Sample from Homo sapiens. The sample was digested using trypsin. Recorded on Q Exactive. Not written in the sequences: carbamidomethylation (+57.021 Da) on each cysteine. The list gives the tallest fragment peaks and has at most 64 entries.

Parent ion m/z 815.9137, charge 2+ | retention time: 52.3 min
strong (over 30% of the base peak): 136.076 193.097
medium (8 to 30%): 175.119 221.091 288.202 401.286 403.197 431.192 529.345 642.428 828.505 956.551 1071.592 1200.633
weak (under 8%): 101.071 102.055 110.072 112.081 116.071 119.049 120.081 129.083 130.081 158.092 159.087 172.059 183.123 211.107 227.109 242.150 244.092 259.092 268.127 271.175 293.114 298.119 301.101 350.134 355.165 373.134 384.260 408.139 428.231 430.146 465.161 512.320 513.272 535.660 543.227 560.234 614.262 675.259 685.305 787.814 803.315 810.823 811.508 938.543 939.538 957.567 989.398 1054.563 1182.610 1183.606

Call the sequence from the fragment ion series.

The neutral mass of the precursor (m/z 815.9137, 2+) is 1629.813 Da.

y ladder from the C-terminus, baseline water + proton = 19.018:
y1 175.119: +156.101 = R
y2 288.202: +113.083 = L/I
y3 401.286: +113.084 = L/I
y4 529.345: +128.059 = Q
y5 642.428: +113.083 = L/I
y6 828.505: +186.077 = W
y8 1071.592: +243.087 = tentatively D + Q, or E + N, or G + W, order unknown
y9 1200.633: +129.041 = E
Subtract the last y ion from the whole peptide (MH+): 430.19 = unidentified residues

Reading from the N-terminal end, the b series starts at a proton (1.007):
b(n) 211.107: +210.100 = unidentified residues
b(n) 268.127: +57.020 = G
b(n) 431.192: +163.065 = Y
b(n) 560.234: +129.042 = E
b(n) 675.259: +115.025 = D
b(n) 803.315: +128.056 = Q
b(n) 989.398: +186.083 = W

Sequence with mass gaps: [210.100 Da]GYEDQWLQLLR. L stands for leucine or isoleucine, which have the same mass.

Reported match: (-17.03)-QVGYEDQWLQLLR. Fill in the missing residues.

(-17.03)-QV accounts for the 210.100 gap (calc. 210.100).
Peptide mass: 1629.815 Da (calculated).

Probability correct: 99%
Assignments:
175.119 y1
288.202 y2
401.286 y3
529.345 y4
642.428 y5
828.505 y6
1071.592 y8
1200.633 y9
211.107 b2
268.127 b3
431.192 b4
560.234 b5
675.259 b6
803.315 b7
989.398 b8
158.092 y1-NH3
271.175 y2-NH3
384.260 y3-NH3
512.320 y4-NH3
939.538 y7-NH3
1054.563 y8-NH3
1183.606 y9-NH3
193.097 b2-H2O
403.197 a4
221.091 GY internal
242.150 LQ internal
244.092 DQ internal
293.114 YE internal
350.134 GYE internal
373.134 EDQ internal
408.139 YED internal
428.231 QWL internal
465.161 GYED internal
101.071 Q immonium
102.055 E immonium
136.076 Y immonium